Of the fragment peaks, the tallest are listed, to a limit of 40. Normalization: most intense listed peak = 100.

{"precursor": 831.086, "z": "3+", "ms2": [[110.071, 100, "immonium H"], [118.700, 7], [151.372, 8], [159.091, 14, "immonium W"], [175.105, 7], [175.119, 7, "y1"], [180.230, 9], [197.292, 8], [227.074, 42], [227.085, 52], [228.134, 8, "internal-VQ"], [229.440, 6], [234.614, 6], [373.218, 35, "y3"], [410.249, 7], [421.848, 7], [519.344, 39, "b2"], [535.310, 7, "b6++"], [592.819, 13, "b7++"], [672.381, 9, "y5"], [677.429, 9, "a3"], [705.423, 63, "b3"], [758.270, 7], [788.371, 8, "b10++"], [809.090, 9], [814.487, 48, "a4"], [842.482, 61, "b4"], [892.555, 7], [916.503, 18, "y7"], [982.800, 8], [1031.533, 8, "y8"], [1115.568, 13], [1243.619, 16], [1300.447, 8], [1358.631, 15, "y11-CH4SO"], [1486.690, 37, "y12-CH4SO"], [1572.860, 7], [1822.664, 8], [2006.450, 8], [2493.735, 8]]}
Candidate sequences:
- [TMTpro]-TLWHVQDEM[Oxidation]DLMWIPTR: 99%
Mods: a TMTpro tag on the N-terminus and oxidation on M9
Formula: C106[13C]7H172N26[15N]2O31S2
Calculated mass: 2490.2360 Da
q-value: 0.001

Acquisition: Proteins were cut into peptides with trypsin. The data come from Orbitrap Exploris 480. Fragments with a clear isotope pattern were recalculated as singly charged ions.